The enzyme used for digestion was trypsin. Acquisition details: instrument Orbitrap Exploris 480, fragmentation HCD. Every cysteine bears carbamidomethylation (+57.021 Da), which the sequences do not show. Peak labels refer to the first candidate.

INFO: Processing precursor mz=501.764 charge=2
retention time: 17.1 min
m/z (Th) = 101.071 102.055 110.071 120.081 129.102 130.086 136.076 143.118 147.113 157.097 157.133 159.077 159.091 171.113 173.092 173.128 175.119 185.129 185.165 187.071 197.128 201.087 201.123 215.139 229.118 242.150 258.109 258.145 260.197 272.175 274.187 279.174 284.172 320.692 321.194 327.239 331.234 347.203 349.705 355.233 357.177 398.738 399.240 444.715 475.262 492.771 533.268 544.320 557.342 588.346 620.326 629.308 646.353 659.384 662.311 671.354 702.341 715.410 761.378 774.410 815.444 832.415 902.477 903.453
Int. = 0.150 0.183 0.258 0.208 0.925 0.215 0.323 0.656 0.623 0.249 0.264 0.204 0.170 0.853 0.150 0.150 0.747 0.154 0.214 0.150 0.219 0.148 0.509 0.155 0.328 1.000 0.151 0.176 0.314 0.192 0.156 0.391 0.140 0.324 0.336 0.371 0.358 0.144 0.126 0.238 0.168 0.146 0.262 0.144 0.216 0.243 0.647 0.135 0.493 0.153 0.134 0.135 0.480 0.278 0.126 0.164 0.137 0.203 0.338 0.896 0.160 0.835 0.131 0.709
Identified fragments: 175.119: y1 +R, 533.268: y5, 646.353: y6 +L, 761.378: y7 +D, 832.415: y8 +A, 903.453: y9 +A, 171.113: b2 +VA, 242.150: b3 +A, 357.177: b4 +D, 143.118: a2, 258.109: AAD internal, 102.055: immonium E
Candidate peptides:
1) VAADLGATER	confident
Molecular formula: C41H71N13O16
Calculated mass: 1001.5142 Da
Matched intensity: 34%
Bond coverage: 6 of 9
Specificity: one end was not made by the enzyme
Residues the ladder does not order: G6-E9